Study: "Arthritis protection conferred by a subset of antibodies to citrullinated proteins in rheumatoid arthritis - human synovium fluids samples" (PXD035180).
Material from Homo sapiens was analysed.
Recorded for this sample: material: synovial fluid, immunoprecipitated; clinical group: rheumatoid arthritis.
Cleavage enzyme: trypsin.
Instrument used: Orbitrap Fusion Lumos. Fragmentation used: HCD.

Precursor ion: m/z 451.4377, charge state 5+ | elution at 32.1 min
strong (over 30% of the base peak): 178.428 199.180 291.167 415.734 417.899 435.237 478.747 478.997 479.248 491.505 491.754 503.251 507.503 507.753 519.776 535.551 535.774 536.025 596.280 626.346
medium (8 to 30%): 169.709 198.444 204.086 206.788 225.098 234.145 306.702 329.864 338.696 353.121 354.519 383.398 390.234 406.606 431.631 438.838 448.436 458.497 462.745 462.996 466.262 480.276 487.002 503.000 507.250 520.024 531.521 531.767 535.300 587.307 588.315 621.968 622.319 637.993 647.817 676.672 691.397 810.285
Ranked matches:
1. LLDHRVPQTDM(+15.99)TFRHVGSK	high
Matched intensity: 17% | Bond coverage: 9 of 18 | Source protein: Apolipoprotein B-100 (APOB, P04114) | Protein positions: 1211-1229 | Species: Homo sapiens
Annotated peaks: a2+ = 199.180, y2+ = 234.145, y3+ = 291.167, y4+ = 390.234, y7++ = 415.734, y8++ = 466.262, b8++ = 480.276, y13+++ = 507.250, b10++ = 588.315, y16+++ = 637.993, y11++ = 647.817